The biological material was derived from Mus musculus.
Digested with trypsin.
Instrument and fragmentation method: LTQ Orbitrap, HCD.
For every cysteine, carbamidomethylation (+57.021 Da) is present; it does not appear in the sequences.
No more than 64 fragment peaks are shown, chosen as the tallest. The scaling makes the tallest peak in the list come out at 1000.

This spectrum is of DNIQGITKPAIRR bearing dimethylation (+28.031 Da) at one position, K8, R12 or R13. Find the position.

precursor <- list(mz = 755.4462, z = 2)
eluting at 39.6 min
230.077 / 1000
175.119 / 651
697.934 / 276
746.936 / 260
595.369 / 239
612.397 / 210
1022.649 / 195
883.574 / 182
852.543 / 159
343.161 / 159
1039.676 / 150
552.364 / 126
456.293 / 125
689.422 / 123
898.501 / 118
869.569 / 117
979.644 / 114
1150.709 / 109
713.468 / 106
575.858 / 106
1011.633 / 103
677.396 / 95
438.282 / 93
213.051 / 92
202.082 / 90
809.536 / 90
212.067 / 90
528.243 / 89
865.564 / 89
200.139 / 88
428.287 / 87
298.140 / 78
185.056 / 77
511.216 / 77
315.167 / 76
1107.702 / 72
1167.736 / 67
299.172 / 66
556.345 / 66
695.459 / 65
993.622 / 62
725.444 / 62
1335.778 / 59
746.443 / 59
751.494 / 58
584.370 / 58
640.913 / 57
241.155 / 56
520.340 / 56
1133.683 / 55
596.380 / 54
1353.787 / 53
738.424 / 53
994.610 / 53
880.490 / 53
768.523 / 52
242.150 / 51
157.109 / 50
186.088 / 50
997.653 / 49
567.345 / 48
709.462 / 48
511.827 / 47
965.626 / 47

The position is K8, as in DNIQGITK[Dimethyl]PAIRR. A modification at K8 accounts for y5 at 612.397 and b8 at 898.501, whereas one at R12 does not. The fragment evidence, y1 at 175.119, y5 at 612.397 and b8 at 898.501, agrees with K8 but not with R13.

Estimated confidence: 90%
Peak identities:
ion	m/z
y1	175.119
y5	612.397
y6	768.523
y7	869.569
y9	1039.676
y9++	520.340
y10	1167.736
y10++	584.370
y11++	640.913
y12++	697.934
b2	230.077
b3	343.161
b5	528.243
b8	898.501
b12	1335.778
y1-H2O	157.109
y5-NH3	595.369
y6-NH3	751.494
y7-NH3	852.543
y8-NH3	965.626
y9-NH3	1022.649
y9-NH3++	511.827
y10-NH3	1150.709
y10-NH3++	575.858
y12-NH3++	689.422
b2-H2O	212.067
b2-NH3	213.051
b5-NH3	511.216
b8-H2O	880.490
a2	202.082
a3	315.167
parent-H2O++	746.443
parent-NH3++	746.936
int. QG	186.088
int. IQ	242.150
int. IQG	299.172
int. GITK[Dimethyl]	428.287
int. PAIR	438.282